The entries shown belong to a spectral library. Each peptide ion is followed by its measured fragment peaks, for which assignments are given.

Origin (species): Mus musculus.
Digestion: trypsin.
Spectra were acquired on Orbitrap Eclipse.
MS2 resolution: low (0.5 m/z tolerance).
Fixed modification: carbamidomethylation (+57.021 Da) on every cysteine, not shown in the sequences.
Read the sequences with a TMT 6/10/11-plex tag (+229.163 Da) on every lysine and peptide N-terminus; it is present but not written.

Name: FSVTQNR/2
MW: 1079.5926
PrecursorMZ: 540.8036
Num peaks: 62
212.18 4
213.16 2
220.14 1
223.16 1
226.13 2
227.13 2
229.21 3
230.22 51
230.96 2
232.18 1
237.13 1
238.10 4
243.14 1
247.14 1
255.16 7
272.13 16 y2-NH3
289.14 6 y2
323.71 11
332.47 5
349.27 14 a1
366.17 7
377.28 20 b1
383.24 5
392.21 6
400.22 4 y3-NH3
417.26 4 y3
436.41 6 a2
446.12 4
464.30 29 b2
467.35 4
484.21 7
501.20 8 y4-NH3
518.56 24
532.15 41 precursor-H2O++
535.42 11 a3
563.38 43 b3
576.33 9
617.47 9 y5
620.44 9
636.39 4 a4
646.39 12 b4-H2O
664.40 36 b4
681.50 6
687.36 4 y6-NH3
689.47 5
704.47 41 y6
748.33 2
764.48 6 a5
774.42 7 b5-H2O
792.43 23 b5
793.42 3 b5 13C
809.44 3
851.42 28
852.18 2
906.47 25 b6
907.37 10 b6 13C
908.41 10
922.53 29
923.49 100
924.45 51
925.44 51
926.43 58
Confidence: near certain

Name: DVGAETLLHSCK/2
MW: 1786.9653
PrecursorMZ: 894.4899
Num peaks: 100
201.15 2
204.13 2
207.21 2
213.26 4
219.47 3
222.37 2
223.13 2
225.09 7
229.34 8
230.18 100
231.03 3
234.04 2
246.15 2
247.19 2
248.05 9
248.84 2
251.03 7
273.18 30
284.48 2
302.01 3
313.21 4
341.16 5
344.09 4
345.23 92 b1
346.12 6
358.94 5
367.06 5
376.21 24 y1
380.86 6
402.94 4
416.21 24 a2
444.25 23 b2
445.29 5 b2 13C
454.22 4
457.23 3
466.18 3
467.06 3
468.41 2
501.31 29 b3
519.54 3
532.28 4
535.58 4
536.35 43 y2
537.41 5 y2 13C
544.26 22 a4 or y7++
572.27 37 b4
573.26 5 b4 13C
603.33 7
604.13 5
605.36 13 y3-H2O
606.21 5 y3-H2O 13C
622.44 4
623.42 73 y3
673.39 13 a5
683.22 3
695.20 3
698.09 3
701.43 48 b5
713.31 3
722.34 3
742.34 9 y4-H2O
758.37 15
759.45 4
760.47 50 y4
774.34 10
784.46 24 b6-H2O
801.69 6
802.50 72 b6
817.42 3
843.51 4
871.52 7
873.51 23 y5
885.54 7 precursor-H2O++
887.57 15 a7
897.41 17 b7-H2O
898.39 5 b7-H2O 13C
915.51 57 b7
932.25 4
986.61 11 y6
987.81 3
1000.52 6
1008.56 2
1010.54 8 b8-H2O
1028.57 41 b8
1029.97 3
1069.55 2 y7-H2O
1087.54 6
1137.59 4
1165.54 9 b9
1169.79 2
1190.58 2
1198.73 4 y8-H2O
1216.74 3 y8
1234.71 2 b10-H2O
1252.51 5
1286.64 3
1287.76 5 y9
1326.78 3 y10-H2O
1344.76 12 y10
1399.63 3
Confidence: near certain

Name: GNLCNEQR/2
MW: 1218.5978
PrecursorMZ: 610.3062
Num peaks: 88
208.16 1
216.17 2
221.13 4
224.20 1
225.17 3
226.17 6
227.13 4
228.17 1
230.19 33
230.99 2
235.19 1
239.20 1
240.23 4
241.17 3
243.18 3
244.11 10
245.09 1
247.14 1
248.11 1
269.16 11
285.14 10 y2-H2O
286.16 19 y2-NH3
287.21 15 b1
303.19 95 y2
304.21 9
338.01 5
349.20 3
355.06 14
373.28 10 a2
380.12 6
401.31 38 b2
402.25 3 b2 13C
404.21 6
415.19 4 y3-NH3
432.26 5 y3
459.28 8
477.20 3
486.42 26 a3
500.65 3
512.28 3
514.45 57 b3
529.15 9 y4-NH3
531.39 4
546.23 9 y4
564.93 14
583.41 10
589.29 6
593.04 5
601.82 47
646.45 17
674.36 41 b4
675.54 2 b4 13C
689.32 4 y5-NH3
691.41 8
697.39 3
706.40 14 y5
743.34 4
744.36 2
760.33 9
771.42 2 b5-NH3
772.41 1
788.35 43 b5
789.38 12 b5 13C
802.30 1
819.38 11 y6
820.32 1 y6 13C
829.39 2
872.41 4
873.44 3
889.56 40
899.39 4 b6-H2O
900.36 4 b6-NH3
916.44 5 y7-NH3
917.42 73 b6
918.48 11 b6 13C
933.42 12 y7
934.45 8 y7 13C
971.39 3
973.44 4
990.57 30
1045.47 29 b7
1047.48 15
1061.53 38
1062.50 97
1063.47 65
1064.48 100
1065.45 63
1066.35 10
Confidence: near certain

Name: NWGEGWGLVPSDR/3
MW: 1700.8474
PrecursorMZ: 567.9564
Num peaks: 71
212.14 1
216.12 6
225.17 1
226.08 1
227.11 2
230.15 8
237.70 16 y4++
244.04 7
244.98 1
247.19 2
248.08 1
271.46 3
273.11 4 y2-NH3
290.08 2 y2
300.07 7
301.16 3
317.16 4
344.23 17 b1
345.14 5
360.12 4 y3-NH3
364.71 3
377.22 9 y3
378.35 3 y3 13C
414.23 5
456.24 5
457.21 25 y4-NH3
458.20 9 y4-NH3 13C
459.25 8
474.18 100 y4
475.17 20 y4 13C
502.36 6 a2
508.92 8 b7++
530.30 10 b2
531.45 5 b2 13C
573.30 31 y5
574.33 8 y5 13C
587.34 17 b3
588.40 3 b3 13C
686.31 10 y6
687.32 5 y6 13C
688.32 9 a4
689.36 2
716.35 29 b4
717.33 9 b4 13C
743.41 47 y7
744.50 17 y7 13C
745.59 3
755.36 2
773.34 45 b5
774.31 15 b5 13C
830.35 3
831.24 1
841.45 1
859.41 2
887.38 19
888.42 7
929.50 3 y8
931.49 8
932.52 3
959.43 9 b6
960.44 3 b6 13C
986.54 3 y9
988.54 3
1015.42 2
1016.46 53 b7
1017.46 24 b7 13C
1018.21 3
1101.53 6
1102.47 3
1129.55 12 b8
1130.67 9 b8 13C
Confidence: near certain